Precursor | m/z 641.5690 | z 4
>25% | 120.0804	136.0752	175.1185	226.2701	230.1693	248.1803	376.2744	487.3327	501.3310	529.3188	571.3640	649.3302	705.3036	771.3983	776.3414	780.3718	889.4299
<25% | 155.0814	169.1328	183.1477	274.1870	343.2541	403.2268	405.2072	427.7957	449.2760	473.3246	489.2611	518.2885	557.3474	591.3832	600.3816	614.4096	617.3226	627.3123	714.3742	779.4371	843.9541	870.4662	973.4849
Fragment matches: 175.1185 y1, 230.1693 whole tag, 274.1870 y2, 403.2268 y3, 617.3226 y5, 705.3036 b4, 714.3742 y6, 771.3983 y7, 776.3414 b5, 870.4662 y8, 889.4299 b6
Best candidate: [+229.1629]-EGC[+57.0215]EAIVDTGTSLMVGPVDEVR, 0.90
Mass error: -1.5 ppm
Matched intensity: 32%
Bond coverage: 10 of 21
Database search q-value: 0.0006
Precursor neutral mass: 2562.247 Da
Order not fixed by the main ion series: E1-E4, V7-M14, V18-D19

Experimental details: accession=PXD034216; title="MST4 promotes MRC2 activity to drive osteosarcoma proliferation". Source organism: Homo sapiens. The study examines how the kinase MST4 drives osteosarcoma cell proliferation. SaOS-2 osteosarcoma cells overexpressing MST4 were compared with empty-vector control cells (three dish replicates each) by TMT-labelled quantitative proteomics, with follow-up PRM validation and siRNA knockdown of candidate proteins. Sample details: strain: SaOS-2; material: osteosarcoma cells; tmt mix: MST4 overexpression and empty vector control, three replicates each. Protease used: trypsin. Note that the data were acquired on Orbitrap Fusion with HCD fragmentation.